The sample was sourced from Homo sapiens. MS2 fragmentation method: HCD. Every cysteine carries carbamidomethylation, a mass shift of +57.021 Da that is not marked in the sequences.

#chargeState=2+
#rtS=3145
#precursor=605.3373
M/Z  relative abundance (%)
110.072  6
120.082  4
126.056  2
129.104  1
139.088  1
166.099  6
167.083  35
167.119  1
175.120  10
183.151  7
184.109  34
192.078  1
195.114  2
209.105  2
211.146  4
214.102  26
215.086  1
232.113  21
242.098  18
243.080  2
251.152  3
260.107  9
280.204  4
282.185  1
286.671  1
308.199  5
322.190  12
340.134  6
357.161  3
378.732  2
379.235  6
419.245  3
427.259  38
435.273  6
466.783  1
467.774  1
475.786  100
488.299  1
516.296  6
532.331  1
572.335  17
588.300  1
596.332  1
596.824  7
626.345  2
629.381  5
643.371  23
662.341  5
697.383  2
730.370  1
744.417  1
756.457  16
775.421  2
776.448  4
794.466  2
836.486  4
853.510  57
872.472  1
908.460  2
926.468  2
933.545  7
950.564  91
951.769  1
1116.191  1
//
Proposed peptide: QMPPLAHIFR (confidence 99%)
Mods: none; Theoretical neutral mass: 1208.6488 Da; Share of listed intensity explained: 78%; Backbone bonds with an ion: 8 of 9; Protein match: Guanine deaminase (GDA, Q9Y2T3); Taxon: Homo sapiens; Precursor neutral mass: 1208.660 Da; Order not shown by the fragments: Q1-M2
Peak assignments: 110.07 -> imm. H; 120.08 -> imm. F; 167.12 -> int. PP-CO; 175.12 -> y1; 183.15 -> int. PL-CO; 195.11 -> int. PP; 209.11 -> int. AH; 211.15 -> int. PL; 232.11 -> a2; 242.10 -> b2-H2O; 243.08 -> b2-NH3; 251.15 -> int. HI; 260.11 -> b2; 282.19 -> int. PLA; 308.20 -> int. PPL; 322.19 -> y2; 340.13 -> b3-NH3; 357.16 -> b3; 378.73 -> y6²⁺; 379.24 -> int. PPLA; 419.25 -> int. PLAH; 427.26 -> y7²⁺; 435.27 -> y3; 475.79 -> y8²⁺; 516.30 -> int. PPLAH; 532.33 -> int. PLAHI; 572.34 -> y4; 596.33 -> prec-H2O²⁺; 596.82 -> prec-NH3²⁺; 626.35 -> y5-NH3; 629.38 -> int. PPLAHI; 643.37 -> y5; 756.46 -> y6; 836.49 -> y7-NH3; 853.51 -> y7; 933.55 -> y8-NH3; 950.56 -> y8